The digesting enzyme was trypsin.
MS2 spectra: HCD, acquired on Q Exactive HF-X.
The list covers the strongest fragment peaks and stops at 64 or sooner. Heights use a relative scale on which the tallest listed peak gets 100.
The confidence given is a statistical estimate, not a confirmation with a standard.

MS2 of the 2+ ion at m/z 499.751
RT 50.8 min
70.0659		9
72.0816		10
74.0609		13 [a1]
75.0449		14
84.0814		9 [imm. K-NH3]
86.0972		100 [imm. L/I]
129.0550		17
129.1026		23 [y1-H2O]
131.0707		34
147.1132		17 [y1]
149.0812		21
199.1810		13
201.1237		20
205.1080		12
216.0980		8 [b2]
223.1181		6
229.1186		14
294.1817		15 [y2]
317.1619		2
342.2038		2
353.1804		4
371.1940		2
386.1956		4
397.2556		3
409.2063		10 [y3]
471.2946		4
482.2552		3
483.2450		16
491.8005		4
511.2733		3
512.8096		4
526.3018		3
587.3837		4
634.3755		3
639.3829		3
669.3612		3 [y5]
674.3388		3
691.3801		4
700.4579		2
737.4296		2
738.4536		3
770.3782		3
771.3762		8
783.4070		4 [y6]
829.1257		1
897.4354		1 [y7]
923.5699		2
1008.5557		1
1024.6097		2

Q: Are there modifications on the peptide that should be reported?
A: None to report.

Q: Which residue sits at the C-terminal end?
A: K, that is, lysine.

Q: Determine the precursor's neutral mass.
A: It is 997.487 Da, since (m/z − 1.00728) × 2 gives that value.

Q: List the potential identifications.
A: TNNFIDFK, probability 99%
Likely co-fragmented peptide: LDLETGKVLEHLK, charge 3, m/z 498.96; its peaks: 229.1186 = b2, 342.2038 = b3, 397.2556 = y3, 526.3018 = y4, 639.3829 = y5, 738.4536 = y6, 923.5699 = y8, 1024.6097 = y9